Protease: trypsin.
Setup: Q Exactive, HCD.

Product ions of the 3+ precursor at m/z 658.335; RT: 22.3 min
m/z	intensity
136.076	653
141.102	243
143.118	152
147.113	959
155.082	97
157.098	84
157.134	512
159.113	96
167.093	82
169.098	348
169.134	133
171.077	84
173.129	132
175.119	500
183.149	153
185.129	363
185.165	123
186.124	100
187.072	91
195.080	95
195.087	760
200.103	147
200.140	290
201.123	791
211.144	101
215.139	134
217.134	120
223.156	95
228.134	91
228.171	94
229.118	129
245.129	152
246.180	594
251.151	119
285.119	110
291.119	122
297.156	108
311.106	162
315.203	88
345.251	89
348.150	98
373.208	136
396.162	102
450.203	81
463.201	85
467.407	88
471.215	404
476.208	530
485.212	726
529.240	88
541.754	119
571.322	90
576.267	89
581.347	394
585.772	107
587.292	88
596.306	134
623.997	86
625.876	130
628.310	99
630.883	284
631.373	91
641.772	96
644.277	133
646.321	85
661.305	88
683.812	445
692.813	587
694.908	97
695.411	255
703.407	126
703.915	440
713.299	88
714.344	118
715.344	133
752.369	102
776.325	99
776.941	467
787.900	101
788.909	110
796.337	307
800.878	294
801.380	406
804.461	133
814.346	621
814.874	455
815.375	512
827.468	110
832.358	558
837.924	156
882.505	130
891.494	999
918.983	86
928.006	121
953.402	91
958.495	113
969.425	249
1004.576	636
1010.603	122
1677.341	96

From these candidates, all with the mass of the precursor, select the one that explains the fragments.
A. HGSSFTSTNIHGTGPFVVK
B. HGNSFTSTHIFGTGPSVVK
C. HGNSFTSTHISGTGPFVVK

The answer is HGNSFTSTHISGTGPFVVK, option C. Looking at matched b and y ions, we get 8 for A, 15 for B and 17 for C.

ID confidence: 0.98
Fragment matches: 147.113 = y1, 155.082 = internal-GP, 167.093 = a2, 173.129 = y3++, 195.087 = b2, 201.123 = internal-IS, 217.134 = internal-PF-CO, 223.156 = internal-HI-CO, 228.171 = y2-H2O, 245.129 = internal-PF, 246.180 = y2, 251.151 = internal-HI, 291.119 = b3-H2O, 345.251 = y3, 396.162 = b4, 476.208 = b9-H2O++, 485.212 = b9++, 541.754 = b10++, 571.322 = y11++, 576.267 = b11-H2O++, 644.277 = b6, 683.812 = b14-H2O++, 692.813 = b14++, 713.299 = b7-H2O, 804.461 = y8, 814.346 = b8-H2O, 814.874 = b16++, 815.375 = b16++ 13C, 832.358 = b8, 891.494 = y9, 969.425 = b9, 1004.576 = y10